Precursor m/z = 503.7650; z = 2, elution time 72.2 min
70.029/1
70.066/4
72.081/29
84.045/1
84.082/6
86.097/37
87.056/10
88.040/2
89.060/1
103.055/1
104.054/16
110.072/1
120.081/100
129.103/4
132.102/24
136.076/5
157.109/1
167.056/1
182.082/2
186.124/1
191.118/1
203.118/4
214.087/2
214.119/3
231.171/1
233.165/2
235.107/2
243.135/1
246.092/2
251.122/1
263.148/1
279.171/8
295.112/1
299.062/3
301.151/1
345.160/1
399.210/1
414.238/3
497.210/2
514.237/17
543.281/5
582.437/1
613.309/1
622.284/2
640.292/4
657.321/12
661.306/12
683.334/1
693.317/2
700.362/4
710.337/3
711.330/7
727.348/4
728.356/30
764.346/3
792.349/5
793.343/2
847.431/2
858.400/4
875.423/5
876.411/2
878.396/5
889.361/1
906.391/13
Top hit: KGDLENAFL
Reliability: 99%
Chemical formula: C45H71N11O15
Precursor mass error: +2.3 ppm
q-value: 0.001
Observed mass: 1005.515 Da
Order taken from the database: K1-G2
Ions assigned:
70.029/1 (?)
70.066/4 (?)
72.081/29 (?)
84.045/1 (Imm-E-H2O)
84.082/6 (Imm-K-NH3)
86.097/37 (Imm-L/I)
87.056/10 (Imm-N)
88.040/2 (Imm-D)
89.060/1 (?)
103.055/1 (?)
104.054/16 (?)
110.072/1 (?)
120.081/100 (Imm-F)
129.103/4 (?)
132.102/24 (y(1))
136.076/5 (?)
157.109/1 (?)
167.056/1 (?)
182.082/2 (?)
186.124/1 (b(2))
191.118/1 (?)
203.118/4 (?)
214.087/2 (?)
214.119/3 (?)
231.171/1 (?)
233.165/2 (?)
235.107/2 (?)
243.135/1 (internal LE)
246.092/2 (?)
251.122/1 (?)
263.148/1 (?)
279.171/8 (y(2))
295.112/1 (?)
299.062/3 (?)
301.151/1 (b(3))
345.160/1 (?)
399.210/1 (?)
414.238/3 (b(4))
497.210/2 (?)
514.237/17 (?)
543.281/5 (b(5))
582.437/1 (?)
613.309/1 (?)
622.284/2 (?)
640.292/4 (b(6)-NH3)
657.321/12 (b(6))
661.306/12 (?)
683.334/1 (?)
693.317/2 (?)
700.362/4 (a(7))
710.337/3 (?)
711.330/7 (b(7)-NH3)
727.348/4 (?)
728.356/30 (b(7))
764.346/3 (?)
792.349/5 (?)
793.343/2 (?)
847.431/2 (a(8))
858.400/4 (b(8)-NH3)
875.423/5 (b(8))
876.411/2 (?)
878.396/5 (?)
889.361/1 (?)
906.391/13 (?)

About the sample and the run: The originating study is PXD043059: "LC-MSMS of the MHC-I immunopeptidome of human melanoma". The analysed material came from Homo sapiens. Proteolytic digestion was not part of the sample preparation. The instrument was orbitrap.